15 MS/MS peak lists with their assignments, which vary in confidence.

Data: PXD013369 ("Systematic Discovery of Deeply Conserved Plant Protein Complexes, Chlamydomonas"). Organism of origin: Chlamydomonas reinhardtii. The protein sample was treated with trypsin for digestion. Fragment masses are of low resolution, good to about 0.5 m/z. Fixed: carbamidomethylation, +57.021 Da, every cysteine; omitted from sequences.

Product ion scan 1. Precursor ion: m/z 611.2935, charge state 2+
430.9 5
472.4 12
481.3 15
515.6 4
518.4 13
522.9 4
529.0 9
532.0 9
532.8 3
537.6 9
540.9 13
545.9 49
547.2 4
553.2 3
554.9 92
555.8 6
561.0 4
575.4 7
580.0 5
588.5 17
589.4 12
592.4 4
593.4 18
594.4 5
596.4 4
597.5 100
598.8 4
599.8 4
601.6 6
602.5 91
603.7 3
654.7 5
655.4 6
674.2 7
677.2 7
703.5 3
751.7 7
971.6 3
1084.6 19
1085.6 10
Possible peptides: not identified

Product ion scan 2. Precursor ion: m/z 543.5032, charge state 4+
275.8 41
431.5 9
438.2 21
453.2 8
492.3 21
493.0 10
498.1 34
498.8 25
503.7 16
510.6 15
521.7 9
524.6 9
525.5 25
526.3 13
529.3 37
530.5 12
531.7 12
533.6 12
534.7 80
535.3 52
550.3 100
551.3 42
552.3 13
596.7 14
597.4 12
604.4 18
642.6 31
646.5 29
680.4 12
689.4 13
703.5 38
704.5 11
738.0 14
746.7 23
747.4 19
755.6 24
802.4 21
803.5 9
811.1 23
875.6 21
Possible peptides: not identified

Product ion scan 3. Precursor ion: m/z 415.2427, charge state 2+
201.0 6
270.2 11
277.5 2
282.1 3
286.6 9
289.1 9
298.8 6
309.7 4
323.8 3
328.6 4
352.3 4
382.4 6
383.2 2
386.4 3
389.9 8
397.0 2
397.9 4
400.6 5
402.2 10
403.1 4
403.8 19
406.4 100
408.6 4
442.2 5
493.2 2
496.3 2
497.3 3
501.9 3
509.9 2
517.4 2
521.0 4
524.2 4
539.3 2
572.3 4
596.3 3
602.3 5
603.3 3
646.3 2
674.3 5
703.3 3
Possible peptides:
1) QVAEIAAK, probability 0.45
Identified fragments: y3 = 289.1 | y4 = 402.2 | y6 = 602.3 | y2-NH3 = 201.0 | b3-NH3 = 282.1 | b5-NH3 = 524.2 | parent-H2O++ = 406.4

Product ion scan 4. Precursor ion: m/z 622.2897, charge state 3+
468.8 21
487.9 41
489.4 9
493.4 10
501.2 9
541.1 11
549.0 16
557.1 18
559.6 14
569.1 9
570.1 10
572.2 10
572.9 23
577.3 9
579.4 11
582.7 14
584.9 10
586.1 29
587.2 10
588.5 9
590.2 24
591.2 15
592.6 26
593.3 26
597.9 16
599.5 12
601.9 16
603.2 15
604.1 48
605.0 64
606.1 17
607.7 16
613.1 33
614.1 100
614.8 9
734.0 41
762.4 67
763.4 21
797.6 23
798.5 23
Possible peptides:
1) GAAAAGPSGSDAAAAGPDGHTR, probability 0.70
Identified fragments: y12++ = 570.1 | y13++ = 613.1 | y16++ = 734.0 | y17++ = 762.4

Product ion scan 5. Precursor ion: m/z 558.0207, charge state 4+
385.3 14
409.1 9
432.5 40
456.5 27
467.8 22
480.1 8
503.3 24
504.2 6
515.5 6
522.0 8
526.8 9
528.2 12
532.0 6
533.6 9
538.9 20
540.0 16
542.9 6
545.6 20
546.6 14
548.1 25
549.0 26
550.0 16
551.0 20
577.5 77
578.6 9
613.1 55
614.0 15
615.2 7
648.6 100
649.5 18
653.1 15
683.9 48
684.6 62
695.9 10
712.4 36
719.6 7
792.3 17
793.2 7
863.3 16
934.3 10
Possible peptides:
1) SGEDSSNDAAAAPPAEKADAVKK, probability 0.90
Formula: C91H149N27O38 | Precursor mass error: -0.9 ppm | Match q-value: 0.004 | Protein match: HTH La-type RNA-binding domain-containing protein (CHLRE_10g441200v5, A0A2K3DAI3) | Order not shown by the fragments: S1-G2, E3-D8, P13-K23
Identified fragments: y11++ = 577.5 | y11+++ = 385.3 | y12++ = 613.1 | y12+++ = 409.1 | y13++ = 648.6 | y14++ = 683.9 | y14+++ = 456.5 | y15++ = 719.6 | y21+++ = 695.9 | b8 = 792.3 | b9 = 863.3 | b10 = 934.3 | b11++ = 503.3 | b12++ = 538.9 | b8 isotope = 793.2

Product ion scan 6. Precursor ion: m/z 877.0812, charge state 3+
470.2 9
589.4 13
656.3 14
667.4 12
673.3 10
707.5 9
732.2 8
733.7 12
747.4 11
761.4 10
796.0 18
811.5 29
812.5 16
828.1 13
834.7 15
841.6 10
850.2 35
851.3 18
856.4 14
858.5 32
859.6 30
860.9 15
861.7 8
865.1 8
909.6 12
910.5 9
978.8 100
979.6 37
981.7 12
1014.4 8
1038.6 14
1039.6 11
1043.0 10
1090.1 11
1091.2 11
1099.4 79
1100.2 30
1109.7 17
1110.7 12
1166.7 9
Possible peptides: no peptide assigned

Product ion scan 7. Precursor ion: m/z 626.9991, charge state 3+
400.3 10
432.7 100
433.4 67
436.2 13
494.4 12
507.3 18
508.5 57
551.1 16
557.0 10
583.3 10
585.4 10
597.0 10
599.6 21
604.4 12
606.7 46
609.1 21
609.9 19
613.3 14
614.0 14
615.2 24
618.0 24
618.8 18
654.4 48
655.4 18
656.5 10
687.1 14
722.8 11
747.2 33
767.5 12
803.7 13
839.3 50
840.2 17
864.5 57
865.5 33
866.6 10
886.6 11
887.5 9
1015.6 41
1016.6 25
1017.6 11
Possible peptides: unidentified

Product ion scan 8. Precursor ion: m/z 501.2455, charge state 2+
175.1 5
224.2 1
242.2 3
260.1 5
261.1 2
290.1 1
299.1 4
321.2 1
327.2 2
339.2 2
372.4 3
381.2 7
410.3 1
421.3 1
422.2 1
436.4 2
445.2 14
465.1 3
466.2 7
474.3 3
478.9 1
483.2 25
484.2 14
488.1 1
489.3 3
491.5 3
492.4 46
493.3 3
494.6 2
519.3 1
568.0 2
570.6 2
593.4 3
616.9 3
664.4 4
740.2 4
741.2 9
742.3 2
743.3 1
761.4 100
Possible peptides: not identified

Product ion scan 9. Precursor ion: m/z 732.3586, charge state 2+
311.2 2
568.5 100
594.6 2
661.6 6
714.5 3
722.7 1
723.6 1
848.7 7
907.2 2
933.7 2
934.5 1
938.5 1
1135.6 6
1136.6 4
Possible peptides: unassigned

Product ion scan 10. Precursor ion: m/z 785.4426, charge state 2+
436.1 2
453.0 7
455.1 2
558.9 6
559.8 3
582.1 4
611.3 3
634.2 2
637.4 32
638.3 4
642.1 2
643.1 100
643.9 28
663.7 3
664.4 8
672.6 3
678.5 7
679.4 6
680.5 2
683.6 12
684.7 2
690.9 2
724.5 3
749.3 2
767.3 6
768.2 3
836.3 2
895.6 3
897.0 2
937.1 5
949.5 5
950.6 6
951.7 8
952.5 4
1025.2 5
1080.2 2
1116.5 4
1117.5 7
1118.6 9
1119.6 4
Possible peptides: no reliable match

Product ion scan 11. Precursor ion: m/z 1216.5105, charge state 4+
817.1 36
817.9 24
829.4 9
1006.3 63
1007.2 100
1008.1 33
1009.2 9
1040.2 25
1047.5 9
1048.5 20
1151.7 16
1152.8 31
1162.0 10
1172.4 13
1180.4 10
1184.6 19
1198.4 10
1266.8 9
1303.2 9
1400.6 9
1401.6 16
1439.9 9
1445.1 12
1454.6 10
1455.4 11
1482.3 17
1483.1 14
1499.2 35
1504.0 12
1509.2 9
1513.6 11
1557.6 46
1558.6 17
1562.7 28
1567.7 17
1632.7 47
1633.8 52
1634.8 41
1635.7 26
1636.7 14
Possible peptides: no reliable match

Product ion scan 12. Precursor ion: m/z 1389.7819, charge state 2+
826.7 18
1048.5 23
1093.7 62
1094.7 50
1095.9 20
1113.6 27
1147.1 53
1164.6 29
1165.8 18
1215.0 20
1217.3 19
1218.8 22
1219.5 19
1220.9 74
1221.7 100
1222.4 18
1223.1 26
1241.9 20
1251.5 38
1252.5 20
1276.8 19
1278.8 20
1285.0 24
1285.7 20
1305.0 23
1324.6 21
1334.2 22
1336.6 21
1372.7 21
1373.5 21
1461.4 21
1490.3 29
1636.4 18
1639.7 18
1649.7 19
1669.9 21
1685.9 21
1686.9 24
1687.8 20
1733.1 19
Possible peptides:
1) LPGAPGSGAGGPQPASAQLAPAVGLLPLSVK, probability 0.25
Identified fragments: y8 = 826.7 | y11 = 1093.7 | y12 = 1164.6 | y27++ = 1220.9 | y29++ = 1285.0 | b17 = 1373.5 | b20 = 1685.9 | y11 isotope = 1094.7 | y12 isotope = 1165.8 | b20 isotope = 1686.9

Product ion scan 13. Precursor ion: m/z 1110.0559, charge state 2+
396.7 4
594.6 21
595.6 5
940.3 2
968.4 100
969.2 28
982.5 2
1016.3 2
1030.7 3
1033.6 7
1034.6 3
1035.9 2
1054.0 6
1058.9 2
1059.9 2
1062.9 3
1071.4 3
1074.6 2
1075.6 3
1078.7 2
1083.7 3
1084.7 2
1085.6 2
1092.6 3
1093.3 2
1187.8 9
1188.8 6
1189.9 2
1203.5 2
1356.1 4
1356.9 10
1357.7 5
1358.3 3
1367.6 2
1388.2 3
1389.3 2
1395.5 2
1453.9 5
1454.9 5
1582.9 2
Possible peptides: unidentified

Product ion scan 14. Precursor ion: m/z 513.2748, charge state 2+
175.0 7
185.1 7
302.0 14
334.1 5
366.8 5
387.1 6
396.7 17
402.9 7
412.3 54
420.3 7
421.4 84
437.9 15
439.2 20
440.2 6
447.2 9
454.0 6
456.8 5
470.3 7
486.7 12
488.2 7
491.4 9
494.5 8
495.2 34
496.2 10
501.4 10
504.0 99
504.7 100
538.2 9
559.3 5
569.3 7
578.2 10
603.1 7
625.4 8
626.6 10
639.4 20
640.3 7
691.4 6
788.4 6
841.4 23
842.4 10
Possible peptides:
1) LAVYGFAER, probability 0.30
Identified fragments: y1 = 175.0 | y7 = 841.4 | y7++ = 421.4 | y8++ = 456.8 | b2 = 185.1 | b4 = 447.2 | y7-H2O++ = 412.3 | y7 isotope = 842.4

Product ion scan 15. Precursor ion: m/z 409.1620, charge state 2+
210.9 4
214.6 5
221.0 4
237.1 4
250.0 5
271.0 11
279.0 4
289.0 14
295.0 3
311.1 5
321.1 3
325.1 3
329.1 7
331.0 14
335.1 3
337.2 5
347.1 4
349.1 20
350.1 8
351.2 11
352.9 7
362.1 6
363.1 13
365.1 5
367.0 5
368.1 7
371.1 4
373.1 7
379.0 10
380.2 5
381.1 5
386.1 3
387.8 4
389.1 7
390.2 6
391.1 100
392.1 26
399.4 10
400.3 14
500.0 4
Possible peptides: unidentified